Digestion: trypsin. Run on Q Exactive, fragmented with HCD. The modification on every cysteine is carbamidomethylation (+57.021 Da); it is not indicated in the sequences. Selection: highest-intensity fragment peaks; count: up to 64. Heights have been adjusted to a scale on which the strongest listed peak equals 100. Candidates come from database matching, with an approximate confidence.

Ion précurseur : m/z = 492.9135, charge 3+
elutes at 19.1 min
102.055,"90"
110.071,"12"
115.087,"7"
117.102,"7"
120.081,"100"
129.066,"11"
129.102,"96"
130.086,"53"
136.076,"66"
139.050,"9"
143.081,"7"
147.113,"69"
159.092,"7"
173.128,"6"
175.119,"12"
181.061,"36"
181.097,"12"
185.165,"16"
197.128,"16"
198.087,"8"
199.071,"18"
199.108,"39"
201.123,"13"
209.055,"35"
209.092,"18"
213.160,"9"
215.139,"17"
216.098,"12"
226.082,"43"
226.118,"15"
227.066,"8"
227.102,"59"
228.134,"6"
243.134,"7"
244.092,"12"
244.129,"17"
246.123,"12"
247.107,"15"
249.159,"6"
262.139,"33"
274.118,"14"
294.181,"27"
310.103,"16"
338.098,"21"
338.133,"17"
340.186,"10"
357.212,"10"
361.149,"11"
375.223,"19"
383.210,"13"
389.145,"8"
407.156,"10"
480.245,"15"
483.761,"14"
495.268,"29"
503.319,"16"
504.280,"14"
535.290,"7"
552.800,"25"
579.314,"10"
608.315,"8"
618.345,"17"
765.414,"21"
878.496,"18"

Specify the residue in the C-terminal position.
Lysine, written K.

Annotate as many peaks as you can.
102.055 = a1, 120.081 = Imm-F, 129.102 = y1-H2O, 130.086 = y1-NH3, 147.113 = y1, 199.108 = internal EP-CO, 209.092 = internal EP-H2O, 215.139 = internal EL-CO, 216.098 = a2, 226.082 = b2-H2O, 227.066 = b2-NH3, 227.102 = internal EP, 243.134 = internal EL, 244.092 = b2, 244.129 = y2-H2O, 262.139 = y2, 340.186 = internal PEL, 357.212 = y3-H2O, 375.223 = y3, 383.210 = y6²⁺, 495.268 = y8-H2O²⁺, 503.319 = y4, 504.280 = internal LFDK, 552.800 = y9²⁺, 608.315 = y10-H2O²⁺, 618.345 = y5, 765.414 = y6, 878.496 = y7

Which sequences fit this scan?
{"ENEPELFDKIDK": "99%"}

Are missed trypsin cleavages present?
After K9; 1 in total.